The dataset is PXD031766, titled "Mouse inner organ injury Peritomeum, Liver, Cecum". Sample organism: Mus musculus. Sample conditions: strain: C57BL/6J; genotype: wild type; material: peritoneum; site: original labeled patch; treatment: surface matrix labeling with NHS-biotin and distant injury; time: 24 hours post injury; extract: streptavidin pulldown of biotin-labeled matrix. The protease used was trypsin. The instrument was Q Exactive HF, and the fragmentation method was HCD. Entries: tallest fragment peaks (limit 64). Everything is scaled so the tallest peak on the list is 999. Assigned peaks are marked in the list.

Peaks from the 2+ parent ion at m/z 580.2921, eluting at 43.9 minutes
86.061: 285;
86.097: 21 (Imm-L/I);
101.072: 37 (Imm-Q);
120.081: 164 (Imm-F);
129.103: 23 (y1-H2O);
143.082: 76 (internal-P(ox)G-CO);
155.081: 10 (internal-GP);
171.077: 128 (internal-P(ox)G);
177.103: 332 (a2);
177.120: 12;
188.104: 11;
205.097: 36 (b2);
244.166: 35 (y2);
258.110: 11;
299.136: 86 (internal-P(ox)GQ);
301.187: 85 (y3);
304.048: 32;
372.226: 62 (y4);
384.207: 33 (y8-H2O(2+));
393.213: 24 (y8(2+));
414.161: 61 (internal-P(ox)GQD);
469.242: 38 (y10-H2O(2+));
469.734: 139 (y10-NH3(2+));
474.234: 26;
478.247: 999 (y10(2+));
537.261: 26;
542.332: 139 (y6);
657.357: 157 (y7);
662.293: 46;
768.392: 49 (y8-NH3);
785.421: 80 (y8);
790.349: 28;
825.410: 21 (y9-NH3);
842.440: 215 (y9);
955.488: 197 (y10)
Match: GFP(ox)GQDGLAGPK - high
Modifications: oxidation on P3
Formula: C51H78N14O17
Monoisotopic mass: 1158.5669 Da
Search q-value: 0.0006
Source protein: Collagen alpha-1(II) chain (Col2a1, P28481)
Location: 516-527
Protein's organism: Mus musculus
Neutral mass: 1158.570 Da
Order taken from the database: G1-F2, G7-L8, P11-K12